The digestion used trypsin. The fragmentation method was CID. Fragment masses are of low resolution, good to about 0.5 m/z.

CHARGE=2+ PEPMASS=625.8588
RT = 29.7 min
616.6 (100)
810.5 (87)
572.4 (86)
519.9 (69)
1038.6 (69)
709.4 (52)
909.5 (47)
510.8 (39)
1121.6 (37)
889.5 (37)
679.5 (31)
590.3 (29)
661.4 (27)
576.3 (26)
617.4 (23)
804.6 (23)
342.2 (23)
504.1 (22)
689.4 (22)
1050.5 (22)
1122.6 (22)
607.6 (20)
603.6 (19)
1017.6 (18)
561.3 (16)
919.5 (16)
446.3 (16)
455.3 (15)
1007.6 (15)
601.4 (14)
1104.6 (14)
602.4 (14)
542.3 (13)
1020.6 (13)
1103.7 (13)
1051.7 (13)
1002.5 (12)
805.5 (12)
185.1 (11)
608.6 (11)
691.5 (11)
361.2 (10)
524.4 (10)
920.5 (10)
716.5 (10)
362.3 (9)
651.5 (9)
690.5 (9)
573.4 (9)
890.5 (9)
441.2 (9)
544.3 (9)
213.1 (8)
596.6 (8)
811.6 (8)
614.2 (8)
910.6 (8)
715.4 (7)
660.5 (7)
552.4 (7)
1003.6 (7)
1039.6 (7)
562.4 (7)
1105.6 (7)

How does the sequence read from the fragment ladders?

The uncharged mass of the precursor at m/z 625.8588 (2+) is 1249.703 Da.

The y series goes from the C-terminus, and its starting value is water plus a proton (19.018):
y? 362.3: +343.3 = a gap, not read here
y? 572.4: +210.1 = a gap that may be L/I + P (this step gives no order)
y? 709.4: +137.0 = H
y? 810.5: +101.1 = T
y? 909.5: +99.0 = V
y? 1038.6: +129.1 = E
Remainder from the last y ion to MH+: 212.1 = a gap that may be D + P, or L/I + V (this step gives no order)

b fragments, read from the N-terminus, starting with one proton (1.007):
b2 213.1: +212.1 = a gap that may be D + P, or L/I + V (this step gives no order)
b3 342.2: +129.1 = E
b4 441.2: +99.0 = V
b5 542.3: +101.1 = T
b6 679.5: +137.2 = H
b8 889.5: +210.0 = a gap that may be L/I + P (this step gives no order)
b9 1017.6: +128.1 = K/Q
b10 1104.6: +87.0 = S
From the last b ion up to MH+ less water: 128.1 = K/Q

Result: (212.1 Da)EVTH(210.0 Da)(K/Q)S(K/Q), incomplete where a mass is shown.

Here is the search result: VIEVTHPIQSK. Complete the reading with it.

212.1 Da is VI, whose residues add up to 212.152.
210.0 Da is PI, whose residues add up to 210.137.
The whole peptide comes to 1249.703 Da, against 1249.703 measured.

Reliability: very strong, 99%
Fragment annotation:
a2 185.1
b2 213.1
b3 342.2
y3 362.3
b4 441.2
y8²⁺ 455.3
y9-H2O²⁺ 510.8
y9²⁺ 519.9
b5-H2O 524.4
b5 542.3
y5 572.4
y5 M+1 573.4
precursor-H2O²⁺ 616.6
a6 651.5
b6-H2O 661.4
b6 679.5
y6 709.4
y7 810.5
y7 M+1 811.6
b8 889.5
b8 M+1 890.5
y8 909.5
y8 M+1 910.6
b9 1017.6
y9-H2O 1020.6
y9 1038.6
y9 M+1 1039.6
b10 1104.6
b10 M+1 1105.6